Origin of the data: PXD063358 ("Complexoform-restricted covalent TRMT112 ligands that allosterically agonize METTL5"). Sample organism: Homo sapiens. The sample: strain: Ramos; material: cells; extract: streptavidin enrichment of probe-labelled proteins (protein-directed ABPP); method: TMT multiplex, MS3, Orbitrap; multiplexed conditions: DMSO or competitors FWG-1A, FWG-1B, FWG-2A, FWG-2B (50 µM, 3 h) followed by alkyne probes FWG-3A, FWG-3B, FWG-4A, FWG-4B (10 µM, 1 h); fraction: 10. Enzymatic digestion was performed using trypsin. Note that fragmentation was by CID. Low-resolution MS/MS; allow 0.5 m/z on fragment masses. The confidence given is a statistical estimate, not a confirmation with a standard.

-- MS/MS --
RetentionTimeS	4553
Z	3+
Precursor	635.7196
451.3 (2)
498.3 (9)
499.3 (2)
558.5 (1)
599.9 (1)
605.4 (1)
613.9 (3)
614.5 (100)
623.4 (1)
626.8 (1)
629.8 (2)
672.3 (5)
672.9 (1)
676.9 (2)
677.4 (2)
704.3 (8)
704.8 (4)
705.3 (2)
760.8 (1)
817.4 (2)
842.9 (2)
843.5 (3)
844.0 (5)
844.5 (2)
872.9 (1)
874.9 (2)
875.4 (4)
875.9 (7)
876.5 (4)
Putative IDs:
- [+304.2071]-M[+15.9949]TPPIK[+304.2071]DLLPR [90%]
Mods: a TMTpro tag on the N-terminus, oxidation on M1 and a TMTpro tag on K6; Molecular formula: C74[13C]14H151N17[15N]4O22S; Theoretical neutral mass: 1904.1414 Da; Intensity explained: 12%; Bonds covered: 2 of 10; Species: Homo sapiens; Observed mass: 1904.137 Da
Fragment ions:
* 498.3 = y4
* 499.3 = y4 M+1
* 676.9 = y9²⁺
* 704.3 = b7²⁺